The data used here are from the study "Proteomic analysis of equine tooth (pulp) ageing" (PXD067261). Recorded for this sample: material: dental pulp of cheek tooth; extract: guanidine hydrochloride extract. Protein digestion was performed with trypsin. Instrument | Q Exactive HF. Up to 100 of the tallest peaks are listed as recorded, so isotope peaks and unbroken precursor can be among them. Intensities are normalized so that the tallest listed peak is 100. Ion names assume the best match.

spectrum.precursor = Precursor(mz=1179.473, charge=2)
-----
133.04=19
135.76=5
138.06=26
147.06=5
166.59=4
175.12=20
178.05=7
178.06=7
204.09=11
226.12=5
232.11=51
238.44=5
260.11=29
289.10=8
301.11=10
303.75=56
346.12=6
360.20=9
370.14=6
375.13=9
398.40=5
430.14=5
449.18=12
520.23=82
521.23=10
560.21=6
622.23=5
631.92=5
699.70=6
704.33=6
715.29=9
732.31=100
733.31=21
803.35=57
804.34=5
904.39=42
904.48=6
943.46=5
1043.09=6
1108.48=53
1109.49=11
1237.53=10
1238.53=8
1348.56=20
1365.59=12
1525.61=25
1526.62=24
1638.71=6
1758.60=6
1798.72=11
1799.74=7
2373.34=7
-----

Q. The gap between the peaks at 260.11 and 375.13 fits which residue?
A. For a gap of 115.02, the match is aspartate (D), with residue mass 115.03.

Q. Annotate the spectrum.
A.
175.12,y1 +R
360.20,y3 +GQ
520.23,y4 +C[+57.0215]
732.31,y6 +PD
803.35,y7 +A
904.39,y8 +T
1108.48,y10 +GF
1237.53,y11 +E
1365.59,y12 +Q
1525.61,y13 +C[+57.0215]
1638.71,y14 +I
1798.72,y15 +C[+57.0215]
260.11,b2 +C[+57.0215]V
375.13,b3 +D
560.21,b5 +GQ
715.29,y6-NH3
1348.56,y12-NH3
133.04,a1
232.11,a2
289.10,QC[+57.0215] internal
301.11,DGQ internal
346.12,GQC[+57.0215] internal
430.14,PDC[+57.0215]G internal
521.23,y4 M+1
733.31,y6 M+1
1109.49,y10 M+1
1238.53,y11 M+1
1526.62,y13 M+1

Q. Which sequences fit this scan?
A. C[+57.0215]VDGQC[+57.0215]IC[+57.0215]QEGFTAPDC[+57.0215]GQR (confidence 99%)

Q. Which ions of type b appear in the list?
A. b2, b3 and b5.

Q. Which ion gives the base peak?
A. It is y6 at m/z 732.31: the last 6 residues (PDCGQR), charge 1+.

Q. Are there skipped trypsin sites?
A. Count: 0.